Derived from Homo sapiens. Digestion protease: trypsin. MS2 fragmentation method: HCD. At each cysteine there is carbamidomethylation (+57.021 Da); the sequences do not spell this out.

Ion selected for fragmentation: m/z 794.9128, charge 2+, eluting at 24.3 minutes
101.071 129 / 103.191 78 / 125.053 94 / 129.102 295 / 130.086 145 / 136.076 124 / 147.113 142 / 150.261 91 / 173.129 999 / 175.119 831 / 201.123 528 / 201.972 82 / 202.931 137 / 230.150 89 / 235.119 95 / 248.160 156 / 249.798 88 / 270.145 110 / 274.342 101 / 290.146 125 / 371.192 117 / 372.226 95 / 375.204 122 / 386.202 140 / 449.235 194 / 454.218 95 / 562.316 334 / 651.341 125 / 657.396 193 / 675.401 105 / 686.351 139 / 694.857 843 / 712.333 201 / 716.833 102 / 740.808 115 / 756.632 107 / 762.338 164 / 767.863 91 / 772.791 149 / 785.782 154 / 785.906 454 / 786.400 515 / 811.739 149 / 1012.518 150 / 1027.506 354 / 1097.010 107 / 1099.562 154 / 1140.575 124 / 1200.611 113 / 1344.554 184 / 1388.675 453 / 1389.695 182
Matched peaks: 147.11 is y1 +K; 248.16 is y2 +T; 449.24 is y4 +SN; 562.32 is y5 +L; 675.40 is y6 +I; 1099.56 is y10; 1200.61 is y11 +T; 651.34 is y12^2 +T; 1388.68 is y13 +S; 694.86 is y13^2; 201.12 is b2 +TV; 1027.51 is b10; 1140.58 is b11 +L; 129.10 is y1-H2O; 130.09 is y1-NH3; 230.15 is y2-H2O; 657.40 is y6-H2O; 686.35 is y13-NH3^2; 270.15 is b3-H2O; 371.19 is b4-H2O; 173.13 is a2; 785.91 is parent-H2O^2; 786.40 is parent-NH3^2
ID: TVSTTSHEAILSNTK (almost certain)
Mods: none; Share of listed intensity explained: 61%; Backbone bonds with an ion: 9 of 14; Neutral mass: 1587.811 Da